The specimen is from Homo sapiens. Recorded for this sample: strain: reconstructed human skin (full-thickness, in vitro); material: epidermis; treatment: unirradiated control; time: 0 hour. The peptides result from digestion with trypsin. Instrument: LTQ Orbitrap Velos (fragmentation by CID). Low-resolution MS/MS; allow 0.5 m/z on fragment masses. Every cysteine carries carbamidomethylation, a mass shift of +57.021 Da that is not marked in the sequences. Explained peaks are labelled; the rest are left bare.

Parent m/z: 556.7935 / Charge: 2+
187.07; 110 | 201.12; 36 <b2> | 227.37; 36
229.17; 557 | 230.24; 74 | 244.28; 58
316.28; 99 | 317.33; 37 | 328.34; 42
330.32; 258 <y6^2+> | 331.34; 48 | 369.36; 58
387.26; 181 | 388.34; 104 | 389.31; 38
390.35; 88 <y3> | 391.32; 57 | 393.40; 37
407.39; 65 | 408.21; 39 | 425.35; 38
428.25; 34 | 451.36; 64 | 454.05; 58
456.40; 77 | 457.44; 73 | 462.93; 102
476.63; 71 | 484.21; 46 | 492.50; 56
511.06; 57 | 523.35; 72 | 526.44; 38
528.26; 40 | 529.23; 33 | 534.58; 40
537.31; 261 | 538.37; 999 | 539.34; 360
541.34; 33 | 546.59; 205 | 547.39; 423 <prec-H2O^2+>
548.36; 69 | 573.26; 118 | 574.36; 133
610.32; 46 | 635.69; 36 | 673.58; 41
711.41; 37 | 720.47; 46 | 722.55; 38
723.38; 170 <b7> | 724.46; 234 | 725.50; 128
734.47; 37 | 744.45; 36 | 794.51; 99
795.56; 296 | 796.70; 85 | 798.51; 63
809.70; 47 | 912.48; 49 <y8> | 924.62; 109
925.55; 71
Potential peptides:
1) SLPRGPDSQR (0.90)
Theoretical neutral mass: 1111.5734 Da
Precursor mass error: -0.9 ppm
Cleavages seen: 3 of 9
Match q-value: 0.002
Source protein: Matrix-remodeling-associated protein 5 (MXRA5, Q9NR99)
Measured neutral mass: 1111.572 Da
Stretches of unproven order: S1-L2, P3-R4, G5-D7, S8-R10